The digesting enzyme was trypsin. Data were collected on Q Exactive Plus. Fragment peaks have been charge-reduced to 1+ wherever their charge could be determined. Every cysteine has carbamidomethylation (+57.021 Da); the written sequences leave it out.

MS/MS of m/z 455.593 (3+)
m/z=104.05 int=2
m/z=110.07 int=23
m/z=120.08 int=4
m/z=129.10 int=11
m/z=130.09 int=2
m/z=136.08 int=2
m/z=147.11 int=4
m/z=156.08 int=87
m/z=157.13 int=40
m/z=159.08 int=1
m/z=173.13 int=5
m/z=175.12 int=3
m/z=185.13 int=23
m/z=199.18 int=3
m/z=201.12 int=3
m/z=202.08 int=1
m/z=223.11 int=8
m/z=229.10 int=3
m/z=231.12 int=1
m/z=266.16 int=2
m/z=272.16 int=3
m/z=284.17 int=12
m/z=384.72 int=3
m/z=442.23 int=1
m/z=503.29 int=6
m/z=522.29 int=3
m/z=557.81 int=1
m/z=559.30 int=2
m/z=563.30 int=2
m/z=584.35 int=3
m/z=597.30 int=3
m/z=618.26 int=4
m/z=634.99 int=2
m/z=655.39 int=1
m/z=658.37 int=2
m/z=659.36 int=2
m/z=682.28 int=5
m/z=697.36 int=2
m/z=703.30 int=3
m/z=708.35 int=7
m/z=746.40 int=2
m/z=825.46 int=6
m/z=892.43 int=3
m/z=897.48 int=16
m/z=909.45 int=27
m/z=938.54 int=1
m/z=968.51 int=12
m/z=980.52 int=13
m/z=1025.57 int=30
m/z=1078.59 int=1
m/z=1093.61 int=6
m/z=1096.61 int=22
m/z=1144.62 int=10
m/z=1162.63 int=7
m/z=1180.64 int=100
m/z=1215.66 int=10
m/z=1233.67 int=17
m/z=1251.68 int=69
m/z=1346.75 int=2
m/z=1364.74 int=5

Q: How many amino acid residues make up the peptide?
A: Its length is 12 residues.

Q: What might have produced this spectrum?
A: LASLNLRPTDKH
Reliability: confident, 99%

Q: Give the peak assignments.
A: y1 (156.08); y2 (284.17); y5 (597.30); y8 (980.52); y9 (1093.61); y10 (1180.64); y11 (1251.68); b2 (185.13); b3 (272.16); y2-H2O (266.16); y10-H2O (1162.63); y11-H2O (1233.67); a2 (157.13); int AS (159.08); int SL-CO (173.13); int SL (201.12); int PTDK (442.23); imm. H (110.07)

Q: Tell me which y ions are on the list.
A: y1, y2, y5, y8, y9, y10 and y11.

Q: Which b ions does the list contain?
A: b2 and b3.

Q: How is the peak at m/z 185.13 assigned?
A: What appears at m/z 185.13 is b2, namely the first 2 residues (LA), charge 1+.